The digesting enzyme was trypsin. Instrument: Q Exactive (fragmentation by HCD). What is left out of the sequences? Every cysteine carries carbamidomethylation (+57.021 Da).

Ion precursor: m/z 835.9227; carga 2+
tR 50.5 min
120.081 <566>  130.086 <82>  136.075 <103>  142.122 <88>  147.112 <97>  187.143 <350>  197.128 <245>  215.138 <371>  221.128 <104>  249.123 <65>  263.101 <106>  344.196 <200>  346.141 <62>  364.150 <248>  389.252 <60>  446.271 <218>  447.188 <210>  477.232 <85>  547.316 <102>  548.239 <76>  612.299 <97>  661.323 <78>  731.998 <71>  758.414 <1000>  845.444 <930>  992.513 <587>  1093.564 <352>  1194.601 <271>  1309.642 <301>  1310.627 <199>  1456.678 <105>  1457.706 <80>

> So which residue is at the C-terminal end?
Lysine, K.

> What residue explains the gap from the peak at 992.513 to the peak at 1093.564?
The distance between the peaks is 101.051, which fits the residue mass of threonine (T), 101.048.

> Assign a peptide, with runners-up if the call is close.
LTFDTTFSPNTGK[+114.0429]K
Confidence: near certain

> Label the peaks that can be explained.
mz,ion
120.081,imm F
130.086,y(1)-NH3
147.112,y(1)
187.143,a(2)
197.128,b(2)-H2O
215.138,b(2)
221.128,internal TF-CO
249.123,internal TF
263.101,internal FD
344.196,b(3)-H2O
346.141,internal TFD-H2O
364.150,internal TFD
389.252,y(2)
446.271,y(3)
477.232,b(4)
547.316,y(4)
661.323,b(6)-H2O
758.414,y(6)
845.444,y(7)
992.513,y(8)
1093.564,y(9)
1194.601,y(10)
1309.642,y(11)

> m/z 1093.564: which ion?
The peak at m/z 1093.564 is the ion y(9), which here means the last 9 residues (TFSPNTGKK), charge 1+.

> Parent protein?
Non-selective voltage-gated ion channel VDAC2 (Vdac2, Q60930), residues 109 to 122.

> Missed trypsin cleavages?
Zero missed sites.